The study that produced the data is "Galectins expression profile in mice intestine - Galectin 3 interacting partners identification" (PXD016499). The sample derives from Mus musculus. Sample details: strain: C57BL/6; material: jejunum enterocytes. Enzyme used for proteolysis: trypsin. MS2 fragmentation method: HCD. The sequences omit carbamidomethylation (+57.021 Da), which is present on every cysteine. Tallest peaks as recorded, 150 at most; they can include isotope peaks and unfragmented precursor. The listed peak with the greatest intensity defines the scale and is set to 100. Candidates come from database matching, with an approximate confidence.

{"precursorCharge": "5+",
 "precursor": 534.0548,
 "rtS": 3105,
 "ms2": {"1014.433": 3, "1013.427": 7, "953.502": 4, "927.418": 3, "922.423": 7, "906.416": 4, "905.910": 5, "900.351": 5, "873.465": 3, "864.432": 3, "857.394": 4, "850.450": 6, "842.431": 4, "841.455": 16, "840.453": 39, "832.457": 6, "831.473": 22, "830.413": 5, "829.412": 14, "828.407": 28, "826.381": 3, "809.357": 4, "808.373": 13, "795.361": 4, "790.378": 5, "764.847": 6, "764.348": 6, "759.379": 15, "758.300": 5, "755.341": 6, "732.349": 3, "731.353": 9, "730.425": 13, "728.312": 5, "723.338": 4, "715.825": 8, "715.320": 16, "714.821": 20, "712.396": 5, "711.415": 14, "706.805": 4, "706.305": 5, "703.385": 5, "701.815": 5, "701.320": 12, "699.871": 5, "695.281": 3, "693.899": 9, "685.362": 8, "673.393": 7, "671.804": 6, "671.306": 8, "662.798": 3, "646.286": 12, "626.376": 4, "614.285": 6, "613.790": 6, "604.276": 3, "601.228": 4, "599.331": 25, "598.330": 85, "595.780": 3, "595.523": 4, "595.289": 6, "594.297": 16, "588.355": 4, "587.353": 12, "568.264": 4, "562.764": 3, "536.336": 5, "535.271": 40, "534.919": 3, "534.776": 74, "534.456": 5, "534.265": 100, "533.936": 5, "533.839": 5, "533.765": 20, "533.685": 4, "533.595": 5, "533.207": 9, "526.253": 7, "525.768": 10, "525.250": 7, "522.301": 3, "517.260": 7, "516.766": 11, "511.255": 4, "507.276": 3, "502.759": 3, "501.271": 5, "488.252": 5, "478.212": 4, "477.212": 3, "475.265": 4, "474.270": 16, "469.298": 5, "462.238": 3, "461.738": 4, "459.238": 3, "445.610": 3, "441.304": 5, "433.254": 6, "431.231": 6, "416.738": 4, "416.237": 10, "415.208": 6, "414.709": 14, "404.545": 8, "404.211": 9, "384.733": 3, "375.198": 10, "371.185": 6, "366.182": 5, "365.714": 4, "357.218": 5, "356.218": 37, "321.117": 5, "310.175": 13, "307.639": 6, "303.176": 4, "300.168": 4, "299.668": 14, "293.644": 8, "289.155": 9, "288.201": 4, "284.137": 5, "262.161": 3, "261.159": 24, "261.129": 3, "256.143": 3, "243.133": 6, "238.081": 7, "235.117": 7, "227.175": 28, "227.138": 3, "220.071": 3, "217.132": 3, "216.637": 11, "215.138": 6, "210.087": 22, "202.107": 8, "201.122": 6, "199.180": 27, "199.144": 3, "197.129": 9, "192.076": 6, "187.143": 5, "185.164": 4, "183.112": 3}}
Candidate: [+26.0157]-VYMGHGGKPWVSDFNHPHYQAGR [0.75]
Observed mass: 2665.238 Da
What each peak is: a2 (261.159); a2 isotope (262.161); b2 (289.155); y3 (303.176); b5^2 (307.639); y6^2 (366.182); y7^2 (414.709); y7^2 isotope (415.208); y4 (431.231); b4 (477.212); y5 (594.297); y15^3 (604.276); y10^2 (613.790); b5 (614.285); y11-17^2 (662.798); b6 (671.306); y12-17^2 (706.305); y12-17^2 isotope (706.805); y12^2 (714.821); y12^2 isotope (715.320); y12^2 2nd isotope (715.825); b7 (728.312); y6 (731.353); y13-18^2 (755.341); y13^2 (764.348); y13^2 isotope (764.847); y7 (828.407); y7 isotope (829.412); y7 2nd isotope (830.413); y14^2 (857.394); y15^2 (905.910); y15^2 isotope (906.416)